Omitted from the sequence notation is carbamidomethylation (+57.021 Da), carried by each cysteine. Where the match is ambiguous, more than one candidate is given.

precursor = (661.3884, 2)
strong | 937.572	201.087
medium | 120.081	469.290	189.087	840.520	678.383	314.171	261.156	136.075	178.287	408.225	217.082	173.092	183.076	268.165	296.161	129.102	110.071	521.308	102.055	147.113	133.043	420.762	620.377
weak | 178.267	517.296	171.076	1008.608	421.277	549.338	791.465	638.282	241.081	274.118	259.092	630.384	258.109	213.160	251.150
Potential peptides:
  EAIAPPLLQELK (99%)
Mods: none
Formula: C61H104N14O18
Calculated mass: 1320.7653 Da
Error: -2.3 ppm
Matched intensity: 54%
Bond coverage: 7 of 11
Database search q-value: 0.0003
Organism: Homo sapiens
Measured neutral mass: 1320.762 Da
Order not fixed by the main ion series: E1-A2, P6-L7, Q9-L11
Identified fragments:
m/z 937.572: y8
m/z 201.087: b2
m/z 469.290: y8 2+
m/z 840.520: y7
m/z 678.383: internal PPLLQE
m/z 314.171: b3
m/z 173.092: a2
m/z 183.076: b2-H2O
m/z 296.161: b3-H2O
m/z 129.102: y1-H2O
m/z 102.055: a1
m/z 147.113: y1
m/z 420.762: y7 2+
m/z 517.296: y4
m/z 1008.608: y9
m/z 549.338: internal PPLLQ
m/z 630.384: y5
m/z 258.109: internal QE

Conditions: The specimen is from Homo sapiens. The sample: material: conditioned medium; strain: leader subpopulation. Protease: trypsin. Which instrument and fragmentation? Thermo Orbitrap Fusion Lumos Tribrid and HCD.